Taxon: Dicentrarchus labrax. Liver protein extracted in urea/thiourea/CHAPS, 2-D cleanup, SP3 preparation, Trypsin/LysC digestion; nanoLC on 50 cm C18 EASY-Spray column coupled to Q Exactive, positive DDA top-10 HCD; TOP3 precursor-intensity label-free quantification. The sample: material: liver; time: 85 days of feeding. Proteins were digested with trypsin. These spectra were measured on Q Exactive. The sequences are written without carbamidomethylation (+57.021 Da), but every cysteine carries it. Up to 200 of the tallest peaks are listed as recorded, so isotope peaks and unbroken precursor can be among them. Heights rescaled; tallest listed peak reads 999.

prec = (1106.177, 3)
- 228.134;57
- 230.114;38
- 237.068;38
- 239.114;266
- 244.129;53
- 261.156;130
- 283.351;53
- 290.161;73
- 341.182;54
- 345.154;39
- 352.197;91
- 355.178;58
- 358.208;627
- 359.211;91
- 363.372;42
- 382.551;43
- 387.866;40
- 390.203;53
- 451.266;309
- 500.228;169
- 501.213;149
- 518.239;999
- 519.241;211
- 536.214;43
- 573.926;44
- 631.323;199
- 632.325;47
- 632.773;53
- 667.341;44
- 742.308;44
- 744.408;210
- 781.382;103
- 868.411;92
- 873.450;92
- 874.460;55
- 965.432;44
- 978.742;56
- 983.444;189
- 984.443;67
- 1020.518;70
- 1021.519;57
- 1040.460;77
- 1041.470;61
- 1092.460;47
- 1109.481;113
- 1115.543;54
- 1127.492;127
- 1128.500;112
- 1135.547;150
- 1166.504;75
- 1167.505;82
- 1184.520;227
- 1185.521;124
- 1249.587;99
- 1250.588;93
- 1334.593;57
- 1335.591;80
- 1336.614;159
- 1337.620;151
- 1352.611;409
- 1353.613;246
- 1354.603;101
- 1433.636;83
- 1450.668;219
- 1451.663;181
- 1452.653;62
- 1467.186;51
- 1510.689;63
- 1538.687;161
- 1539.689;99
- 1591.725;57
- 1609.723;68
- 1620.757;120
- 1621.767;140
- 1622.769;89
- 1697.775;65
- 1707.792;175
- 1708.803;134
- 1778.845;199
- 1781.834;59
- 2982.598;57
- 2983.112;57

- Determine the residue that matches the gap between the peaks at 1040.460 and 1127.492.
  For a gap of 87.032, the match is serine (S), with residue mass 87.032.

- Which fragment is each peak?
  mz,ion
261.156,y2
358.208,y3
518.239,y4
631.323,y5
744.408,y6
873.450,y7
1020.518,y8
1135.547,y9
1249.587,y10
1336.614,y11
1450.668,y12
1620.757,y14
1707.792,y15
1778.845,y16
1433.636,y27^2+
239.114,b2
352.197,b3
451.266,b4
667.341,b6
781.382,b7
868.411,b8
983.444,b9
1040.460,b10
1127.492,b11
1184.520,b12
1352.611,b14
1538.687,b15
1609.723,b16
244.129,y2-NH3
341.182,y3-NH3
500.228,y4-H2O
501.213,y4-NH3
965.432,b9-H2O
1109.481,b11-H2O
1166.504,b12-H2O
632.773,b13-NH3^2+
1334.593,b14-H2O
1335.591,b14-NH3
1591.725,b16-H2O
1510.689,a15
228.134,int(LN)
345.154,int(WAS)
355.178,int(PAW)
390.203,int(FEL)
359.211,y3 iso1
519.241,y4 iso1
632.325,y5 iso1
874.460,y7 iso1
984.443,b9 iso1
1021.519,y8 iso1
1041.470,b10 iso1
1128.500,b11 iso1
1167.505,b12-H2O iso1
1185.521,b12 iso1
1250.588,y10 iso1
1337.620,y11 iso1
1353.613,b14 iso1
1451.663,y12 iso1
1539.689,b15 iso1
1621.767,y14 iso1
1622.769,y14 iso2
1708.803,y15 iso1

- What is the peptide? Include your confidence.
  HTIVSENSDGSGPAWASGLNSNDFELICPNK
Assignment confidence: 99%

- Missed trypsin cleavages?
  Zero.

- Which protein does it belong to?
  Serotransferrin (C3TVB1), residues 543 to 573.

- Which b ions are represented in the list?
  b2, b3, b4, b6, b7, b8, b9, b10, b11, b12, b14, b15 and b16.

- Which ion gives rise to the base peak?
  The identity of the m/z 518.239 peak is y4: the last 4 residues (CPNK), charge 1+.